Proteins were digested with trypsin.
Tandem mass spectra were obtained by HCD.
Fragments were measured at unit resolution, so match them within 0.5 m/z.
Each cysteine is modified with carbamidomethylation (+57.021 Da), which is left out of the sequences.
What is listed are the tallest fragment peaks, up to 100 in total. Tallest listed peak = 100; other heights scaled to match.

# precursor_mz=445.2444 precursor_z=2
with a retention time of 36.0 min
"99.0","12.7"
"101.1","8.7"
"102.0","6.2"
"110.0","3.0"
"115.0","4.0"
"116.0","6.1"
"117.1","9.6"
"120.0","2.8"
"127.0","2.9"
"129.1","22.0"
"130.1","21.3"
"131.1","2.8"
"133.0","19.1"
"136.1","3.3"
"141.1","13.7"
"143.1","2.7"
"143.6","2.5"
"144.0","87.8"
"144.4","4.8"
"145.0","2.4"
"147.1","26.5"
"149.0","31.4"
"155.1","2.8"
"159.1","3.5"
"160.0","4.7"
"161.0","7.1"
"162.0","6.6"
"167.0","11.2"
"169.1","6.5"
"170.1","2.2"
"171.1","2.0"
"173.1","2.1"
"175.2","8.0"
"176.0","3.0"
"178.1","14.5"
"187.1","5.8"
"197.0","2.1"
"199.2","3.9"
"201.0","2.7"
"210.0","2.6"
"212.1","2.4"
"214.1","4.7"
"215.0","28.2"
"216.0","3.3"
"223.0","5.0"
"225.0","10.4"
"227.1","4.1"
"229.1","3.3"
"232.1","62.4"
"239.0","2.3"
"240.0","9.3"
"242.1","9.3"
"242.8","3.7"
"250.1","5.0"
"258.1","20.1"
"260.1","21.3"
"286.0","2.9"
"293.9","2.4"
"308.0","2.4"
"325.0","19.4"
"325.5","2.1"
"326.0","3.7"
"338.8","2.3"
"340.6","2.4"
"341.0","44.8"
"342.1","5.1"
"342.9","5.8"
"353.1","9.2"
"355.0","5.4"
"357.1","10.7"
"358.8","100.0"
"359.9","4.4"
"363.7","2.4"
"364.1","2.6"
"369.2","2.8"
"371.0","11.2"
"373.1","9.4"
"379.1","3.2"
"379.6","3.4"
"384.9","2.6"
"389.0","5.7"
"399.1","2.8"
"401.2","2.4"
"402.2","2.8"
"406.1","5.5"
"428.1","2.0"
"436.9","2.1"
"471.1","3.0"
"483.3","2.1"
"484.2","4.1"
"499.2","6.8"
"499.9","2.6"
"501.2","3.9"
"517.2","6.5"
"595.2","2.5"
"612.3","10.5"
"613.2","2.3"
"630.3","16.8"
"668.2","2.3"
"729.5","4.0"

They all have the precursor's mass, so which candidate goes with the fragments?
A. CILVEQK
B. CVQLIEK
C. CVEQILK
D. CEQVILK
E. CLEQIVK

C, which is CVEQILK.

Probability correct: 99%
Interpreted peaks: y1-H2O = 129.1 | a1 = 133.0 | y1 = 147.1 | a2 = 232.1 | b2-H2O or y2-H2O = 242.1 | b2 or y2 = 260.1 | b3-H2O = 371.0 | y3 = 373.1 | y4-NH3 = 484.2 | b4-H2O = 499.2 | b4 = 517.2 | b5-H2O = 612.3 | y5 = 630.3 | y6 = 729.5